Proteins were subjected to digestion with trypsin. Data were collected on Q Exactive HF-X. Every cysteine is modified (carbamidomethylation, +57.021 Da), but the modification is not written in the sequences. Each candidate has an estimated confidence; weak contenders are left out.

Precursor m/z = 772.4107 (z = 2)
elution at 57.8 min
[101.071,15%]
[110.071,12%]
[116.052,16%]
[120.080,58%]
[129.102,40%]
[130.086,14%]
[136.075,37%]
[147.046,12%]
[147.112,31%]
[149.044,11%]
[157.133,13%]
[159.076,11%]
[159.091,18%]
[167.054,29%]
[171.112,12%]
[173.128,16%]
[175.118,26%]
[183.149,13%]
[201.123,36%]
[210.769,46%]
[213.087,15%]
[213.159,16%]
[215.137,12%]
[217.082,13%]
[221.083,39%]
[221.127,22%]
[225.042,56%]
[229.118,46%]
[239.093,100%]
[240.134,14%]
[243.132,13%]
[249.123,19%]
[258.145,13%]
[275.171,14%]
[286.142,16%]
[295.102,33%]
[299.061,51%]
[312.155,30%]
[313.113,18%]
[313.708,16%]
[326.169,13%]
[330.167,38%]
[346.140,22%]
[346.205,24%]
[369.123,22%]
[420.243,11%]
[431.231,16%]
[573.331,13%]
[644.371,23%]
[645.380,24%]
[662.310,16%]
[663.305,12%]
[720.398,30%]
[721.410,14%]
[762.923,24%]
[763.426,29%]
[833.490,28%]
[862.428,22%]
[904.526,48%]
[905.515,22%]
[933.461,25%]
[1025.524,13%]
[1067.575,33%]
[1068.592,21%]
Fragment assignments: 101.071 (Q immonium), 120.080 (F immonium), 129.102 (y1-18), 130.086 (y1-17), 136.075 (Y immonium), 147.112 (y1), 201.123 (a2), 229.118 (b2), 258.145 (y2-17), 275.171 (y2), 312.155 (b3-18), 330.167 (b3), 346.205 (y3), 573.331 (y5), 720.398 (y6), 833.490 (y7), 904.526 (y8), 1067.575 (y9)
Hits:
1. LDTFYALFNLAQK (99%)
Calculated monoisotopic mass: 1542.8082 Da
Precursor mass error: -0.9 ppm
Share of listed intensity explained: 35%
Bonds covered: 10 of 12
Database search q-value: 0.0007
Precursor neutral mass: 1542.807 Da